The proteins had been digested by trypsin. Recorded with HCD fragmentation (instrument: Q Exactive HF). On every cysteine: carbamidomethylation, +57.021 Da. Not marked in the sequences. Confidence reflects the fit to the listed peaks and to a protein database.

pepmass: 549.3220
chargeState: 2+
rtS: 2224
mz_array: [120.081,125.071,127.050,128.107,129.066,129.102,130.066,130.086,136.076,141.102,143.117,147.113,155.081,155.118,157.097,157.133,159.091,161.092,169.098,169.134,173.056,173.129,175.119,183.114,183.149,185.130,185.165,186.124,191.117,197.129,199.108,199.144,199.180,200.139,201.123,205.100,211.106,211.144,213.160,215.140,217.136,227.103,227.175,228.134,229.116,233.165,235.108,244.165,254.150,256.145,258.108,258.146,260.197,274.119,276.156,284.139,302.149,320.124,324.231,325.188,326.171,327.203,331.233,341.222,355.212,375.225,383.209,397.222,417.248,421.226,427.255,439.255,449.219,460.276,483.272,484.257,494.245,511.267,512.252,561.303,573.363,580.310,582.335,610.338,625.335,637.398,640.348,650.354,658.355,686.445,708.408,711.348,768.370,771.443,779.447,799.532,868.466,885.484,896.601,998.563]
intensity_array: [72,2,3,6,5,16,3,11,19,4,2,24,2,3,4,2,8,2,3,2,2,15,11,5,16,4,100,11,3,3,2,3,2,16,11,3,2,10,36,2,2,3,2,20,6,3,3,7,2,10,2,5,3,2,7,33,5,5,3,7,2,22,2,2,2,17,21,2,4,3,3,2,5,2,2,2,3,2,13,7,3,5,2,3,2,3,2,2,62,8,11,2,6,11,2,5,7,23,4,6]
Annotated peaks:
147.11 y1 +K
276.16 y2 +E
375.23 y3 +V
561.30 y4 +W
658.36 y5 +P
771.44 y6 +L
885.48 y7 +N
998.56 y8 +L
213.16 b2 +VL
327.20 b3 +N
129.10 y1-H2O
130.09 y1-NH3
258.15 y2-H2O
640.35 y5-H2O
185.17 a2
183.15 int(LP-CO)
200.14 int(LN-CO)
201.12 int(VE-CO)
211.11 int(VE-H2O)
211.14 int(LP)
228.13 int(LN)
229.12 int(VE)
256.15 int(PW-CO)
284.14 int(PW)
325.19 int(NLP)
383.21 int(PWV)
397.22 int(LPW)
511.27 int(NLPW)
512.25 int(PWVE)
159.09 imm W
Rank 1: VLNLPWVEK
Certainty: 0.99
Elemental formula: C53H84N12O13
Theoretical neutral mass: 1096.6281 Da
Share of listed intensity explained: 60%
Backbone bonds with an ion: 8 of 8
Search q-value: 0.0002
Precursor neutral mass: 1096.629 Da
Order taken from the database: none